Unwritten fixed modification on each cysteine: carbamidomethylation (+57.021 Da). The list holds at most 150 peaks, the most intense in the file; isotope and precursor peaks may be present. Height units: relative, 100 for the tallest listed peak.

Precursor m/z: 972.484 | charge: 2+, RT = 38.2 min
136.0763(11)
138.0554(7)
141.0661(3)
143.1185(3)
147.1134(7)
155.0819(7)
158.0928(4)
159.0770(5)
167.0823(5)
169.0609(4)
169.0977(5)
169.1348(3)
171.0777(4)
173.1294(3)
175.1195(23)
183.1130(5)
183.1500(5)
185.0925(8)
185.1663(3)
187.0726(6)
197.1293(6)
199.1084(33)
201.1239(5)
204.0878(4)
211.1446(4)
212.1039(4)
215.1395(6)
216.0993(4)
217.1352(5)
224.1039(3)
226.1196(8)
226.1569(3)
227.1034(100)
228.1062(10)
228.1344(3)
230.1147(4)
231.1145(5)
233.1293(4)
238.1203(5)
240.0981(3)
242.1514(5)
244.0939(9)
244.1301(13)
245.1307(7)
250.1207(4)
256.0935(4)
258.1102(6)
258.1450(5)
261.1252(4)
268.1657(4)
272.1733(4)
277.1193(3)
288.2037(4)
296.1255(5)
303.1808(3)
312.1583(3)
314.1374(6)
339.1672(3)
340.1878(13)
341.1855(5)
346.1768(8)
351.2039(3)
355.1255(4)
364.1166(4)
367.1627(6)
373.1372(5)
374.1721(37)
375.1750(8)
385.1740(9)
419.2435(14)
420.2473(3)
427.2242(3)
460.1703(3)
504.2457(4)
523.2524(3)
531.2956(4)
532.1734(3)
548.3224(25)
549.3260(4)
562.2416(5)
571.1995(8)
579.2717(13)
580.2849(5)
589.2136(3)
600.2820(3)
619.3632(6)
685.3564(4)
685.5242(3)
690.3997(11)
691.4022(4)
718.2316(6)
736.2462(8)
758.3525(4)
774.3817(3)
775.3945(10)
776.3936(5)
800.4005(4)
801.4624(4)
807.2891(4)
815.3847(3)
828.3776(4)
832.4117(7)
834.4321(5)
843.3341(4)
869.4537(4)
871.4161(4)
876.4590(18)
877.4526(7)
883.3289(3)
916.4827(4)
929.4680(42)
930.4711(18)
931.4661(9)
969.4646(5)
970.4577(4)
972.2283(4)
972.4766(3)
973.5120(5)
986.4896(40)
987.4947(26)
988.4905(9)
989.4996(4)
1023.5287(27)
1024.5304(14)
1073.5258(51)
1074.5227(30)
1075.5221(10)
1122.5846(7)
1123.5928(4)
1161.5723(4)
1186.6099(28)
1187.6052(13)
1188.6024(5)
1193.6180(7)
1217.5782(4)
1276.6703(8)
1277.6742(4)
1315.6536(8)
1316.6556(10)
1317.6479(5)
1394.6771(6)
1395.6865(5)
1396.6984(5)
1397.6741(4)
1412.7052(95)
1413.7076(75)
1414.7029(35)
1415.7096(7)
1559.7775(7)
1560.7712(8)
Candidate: ASPEFPELSGPGPVCPFR - 99%
Modified residues: only the fixed ones
Theoretical neutral mass: 1942.9247 Da
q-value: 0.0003
Protein's organism: Cavia porcellus
Observed mass: 1942.953 Da
Residues whose order the peaks leave open: A1-S2, P3-E4, P13-V14, P16-F17
Fragment matches: 1412.7052: y13+; 1413.7076: y13+ iso1; 1073.5258: y10+; 929.4680: y8+; 986.4896: y9+; 374.1721: internal PEF; 1414.7029: y13+ iso2; 1074.5227: y10+ iso1; 1186.6099: y11+; 987.4947: y9+ iso1; 175.1195: y1+; 930.4711: y8+ iso1; 419.2435: y3+; 1187.6052: y11+ iso1; 579.2717: y4+; 340.1878: internal PEL; 1316.6556: y12+ iso1; 1075.5221: y10+ iso2; 775.3945: y6+; 385.1740: b4+; 931.4661: y8+ iso2; 988.4905: y9+ iso2; 1315.6536: y12+; 375.1750: internal PEF iso1; 1560.7712: y14+ iso1; 1559.7775: y14+; 1415.7096: y13+ iso3; 832.4117: y7+; 314.1374: internal SPE; 367.1627: b4-H2O+; 1394.6771: y13-H2O+; 1396.6984: y13-H2O+ iso2; 1317.6479: y12+ iso2; 296.1255: internal SPE-H2O; 238.1203: b3-H2O+; 258.1450: internal LSG; 1188.6024: y11+ iso2; 776.3936: y6+ iso1; 159.0770: b2+; 562.2416: y4-NH3+; 1395.6865: y13-H2O+ iso1; 969.4646: y9-NH3+; 158.0928: y1-NH3+; 212.1039: internal GPG; 871.4161: b8+; 989.4996: y9+ iso3; 815.3847: y7-NH3+; 228.1344: a3+; 420.2473: y3+ iso1; 141.0661: b2-H2O+; 972.4766: precursor++; 351.2039: internal PGPV

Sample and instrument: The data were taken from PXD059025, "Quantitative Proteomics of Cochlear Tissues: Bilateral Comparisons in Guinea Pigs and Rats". Species listed for the study: Rattus norvegicus and Cavia porcellus. The sample: run type: fraction series; material: cochlea (whole tissue); health: healthy; extract: SDS-PAGE in-gel trypsin digest; fraction: gel slice 2. For digestion, trypsin was used. Measured on Q Exactive (HCD).